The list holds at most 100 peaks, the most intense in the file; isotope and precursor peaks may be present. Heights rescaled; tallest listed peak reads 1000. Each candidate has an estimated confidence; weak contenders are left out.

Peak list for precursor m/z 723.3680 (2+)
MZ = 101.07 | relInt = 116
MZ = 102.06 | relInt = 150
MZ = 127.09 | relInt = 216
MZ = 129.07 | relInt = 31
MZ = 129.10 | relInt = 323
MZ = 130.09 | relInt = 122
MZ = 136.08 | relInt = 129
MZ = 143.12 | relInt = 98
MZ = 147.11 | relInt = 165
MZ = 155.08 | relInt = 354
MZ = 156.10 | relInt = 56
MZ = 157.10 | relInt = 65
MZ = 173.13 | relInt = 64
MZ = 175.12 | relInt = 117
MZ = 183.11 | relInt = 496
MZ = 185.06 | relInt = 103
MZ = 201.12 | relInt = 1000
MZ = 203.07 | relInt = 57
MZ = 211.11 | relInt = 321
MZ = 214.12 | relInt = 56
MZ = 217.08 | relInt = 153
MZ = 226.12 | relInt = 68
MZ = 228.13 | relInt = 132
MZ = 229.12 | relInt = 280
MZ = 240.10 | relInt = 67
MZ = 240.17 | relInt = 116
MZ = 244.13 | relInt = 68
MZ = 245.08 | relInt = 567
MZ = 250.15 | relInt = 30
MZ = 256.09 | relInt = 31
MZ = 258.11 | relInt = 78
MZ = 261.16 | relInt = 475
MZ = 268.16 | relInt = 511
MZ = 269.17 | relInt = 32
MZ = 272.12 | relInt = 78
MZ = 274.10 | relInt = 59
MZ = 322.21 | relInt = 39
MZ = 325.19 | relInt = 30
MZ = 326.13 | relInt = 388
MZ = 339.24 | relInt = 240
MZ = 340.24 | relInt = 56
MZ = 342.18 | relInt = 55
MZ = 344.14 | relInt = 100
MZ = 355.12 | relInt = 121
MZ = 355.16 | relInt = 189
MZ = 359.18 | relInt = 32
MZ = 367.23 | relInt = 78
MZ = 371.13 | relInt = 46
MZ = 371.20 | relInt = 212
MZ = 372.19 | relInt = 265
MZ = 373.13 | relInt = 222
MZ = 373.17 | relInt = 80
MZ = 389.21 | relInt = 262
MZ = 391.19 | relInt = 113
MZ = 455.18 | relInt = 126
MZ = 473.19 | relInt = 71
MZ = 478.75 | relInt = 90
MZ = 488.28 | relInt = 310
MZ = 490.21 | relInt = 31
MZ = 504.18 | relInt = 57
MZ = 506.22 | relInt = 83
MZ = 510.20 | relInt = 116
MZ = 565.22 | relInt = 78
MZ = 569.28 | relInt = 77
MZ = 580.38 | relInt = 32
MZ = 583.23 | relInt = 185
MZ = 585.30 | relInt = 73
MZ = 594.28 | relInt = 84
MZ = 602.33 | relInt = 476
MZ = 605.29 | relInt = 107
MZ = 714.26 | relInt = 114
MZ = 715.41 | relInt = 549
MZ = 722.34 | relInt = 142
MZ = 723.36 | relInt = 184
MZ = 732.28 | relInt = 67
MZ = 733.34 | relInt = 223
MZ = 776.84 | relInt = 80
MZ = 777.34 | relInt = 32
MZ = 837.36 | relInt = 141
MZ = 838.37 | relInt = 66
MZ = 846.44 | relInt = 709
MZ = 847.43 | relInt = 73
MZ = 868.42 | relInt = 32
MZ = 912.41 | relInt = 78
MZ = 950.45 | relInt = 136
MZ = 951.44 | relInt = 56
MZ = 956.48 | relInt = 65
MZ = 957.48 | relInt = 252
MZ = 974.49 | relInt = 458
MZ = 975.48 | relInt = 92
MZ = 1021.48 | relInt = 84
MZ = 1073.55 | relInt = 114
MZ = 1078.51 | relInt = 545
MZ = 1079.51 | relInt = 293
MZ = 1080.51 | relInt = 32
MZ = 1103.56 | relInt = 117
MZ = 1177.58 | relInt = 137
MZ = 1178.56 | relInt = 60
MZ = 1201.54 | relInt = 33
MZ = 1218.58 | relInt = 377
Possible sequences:
1) VGDTVQLQVDSER - 99%
Elemental formula: C59H100N18O24; Monoisotopic mass: 1444.7158 Da; Mass error: +3.9 ppm; Bonds covered: 10 of 12; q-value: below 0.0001; Precursor neutral mass: 1444.721 Da
Peak labels:
  101.07 imm Q
  102.06 imm E
  129.10 a2
  157.10 b2
  175.12 y1
  244.13 a3
  272.12 b3
  355.16 b4-H2O
  373.17 b4
  391.19 y3
  478.75 y8-H2O++
  506.22 y4
  605.29 y5
  723.36 p++
  733.34 y6
  846.44 y7
  956.48 y8-H2O
  957.48 y8-NH3
  974.49 y8
  1073.55 y9
Another precursor seems to contribute: EVDEQMLNVQNK (2+, m/z 723.85): y1 147.11, b2 229.12, y2 261.16, b3 344.14, y3 389.21, b4 473.19, y4 488.28, y5 602.33, y6 715.41, b6 732.28, y10 1218.58

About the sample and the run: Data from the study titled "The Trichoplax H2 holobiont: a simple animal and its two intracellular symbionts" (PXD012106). The biological source of the sample is Trichoplax sp. H2. The protease here was trypsin. Which instrument and fragmentation? Q Exactive and HCD.